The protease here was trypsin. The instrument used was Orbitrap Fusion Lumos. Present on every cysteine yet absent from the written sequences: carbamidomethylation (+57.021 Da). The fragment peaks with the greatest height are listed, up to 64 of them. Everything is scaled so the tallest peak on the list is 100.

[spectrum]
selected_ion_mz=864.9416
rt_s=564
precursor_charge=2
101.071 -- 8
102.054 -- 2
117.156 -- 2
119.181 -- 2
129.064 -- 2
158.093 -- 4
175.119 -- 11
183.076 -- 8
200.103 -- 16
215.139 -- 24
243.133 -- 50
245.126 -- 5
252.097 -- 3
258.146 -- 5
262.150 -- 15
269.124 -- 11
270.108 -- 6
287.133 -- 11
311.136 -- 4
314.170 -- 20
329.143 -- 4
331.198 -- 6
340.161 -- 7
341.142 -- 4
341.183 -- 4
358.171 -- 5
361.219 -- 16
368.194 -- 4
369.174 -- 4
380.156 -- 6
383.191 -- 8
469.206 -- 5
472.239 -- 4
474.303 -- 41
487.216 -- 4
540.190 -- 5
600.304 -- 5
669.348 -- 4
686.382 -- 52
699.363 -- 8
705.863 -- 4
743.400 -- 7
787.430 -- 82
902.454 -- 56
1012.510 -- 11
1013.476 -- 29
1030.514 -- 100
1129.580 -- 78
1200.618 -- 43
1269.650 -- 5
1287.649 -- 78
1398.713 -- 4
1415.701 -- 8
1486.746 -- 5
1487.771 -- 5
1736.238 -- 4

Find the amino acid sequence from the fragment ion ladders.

For precursor m/z 864.9416 and charge 2+: neutral mass 1727.869 Da.

y ladder, starting at 19.018 for water plus a proton, read from the C-terminus:
y1 175.119: +156.101 = R
y2 262.150: +87.031 = S
y3 361.219: +99.069 = V
y4 474.303: +113.084 = L/I
y6 686.382: +212.079 = possibly D + P (order not shown)
y7 787.430: +101.048 = T
y8 902.454: +115.024 = D
y9 1030.514: +128.060 = Q
y10 1129.580: +99.066 = V
y11 1200.618: +71.038 = A
y12 1287.649: +87.031 = S
y13 1415.701: +128.052 = Q
y14 1486.746: +71.045 = A
Taking the last y ion from MH+ leaves 242.13 = possibly E + L/I, or K + N (order not shown)

b series, N-terminal residue first, counted from a proton (1.007):
b2 243.133: +242.126 = possibly E + L/I, or K + N (order not shown)
b3 314.170: +71.037 = A
b? 699.363: +385.193 = residues not identified by this step

The steps fix <242.126>AQSAVQDT<212.079>LVSR, where a mass stands for residues that they leave open. Each L may be isoleucine.

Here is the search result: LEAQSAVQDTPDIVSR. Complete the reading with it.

LE weighs 242.127, for the gap of 242.126.
PD weighs 212.080, for the gap of 212.079.
Its calculated mass is 1727.869 Da, and the precursor gives 1727.869.

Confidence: confident, 99%
Ions assigned: 175.119 -> y_1+, 262.150 -> y_2+, 361.219 -> y_3+, 474.303 -> y_4+, 686.382 -> y_6+, 787.430 -> y_7+, 902.454 -> y_8+, 1030.514 -> y_9+, 1129.580 -> y_10+, 1200.618 -> y_11+, 1287.649 -> y_12+, 1415.701 -> y_13+, 1486.746 -> y_14+, 243.133 -> b_2+, 314.170 -> b_3+, 699.363 -> b_7+, 158.093 -> y_1-NH3+, 245.126 -> y_2-NH3+, 669.348 -> y_6-NH3+, 1012.510 -> y_9-H2O+, 1269.650 -> y_12-H2O+, 215.139 -> a_2+, 200.103 -> internal AQ, 258.146 -> internal SAV, 269.124 -> internal AQS-H2O, 287.133 -> internal AQS, 311.136 -> internal EAQ-H2O, 329.143 -> internal EAQ, 358.171 -> internal AQSA, 101.071 -> imm Q, 102.054 -> imm E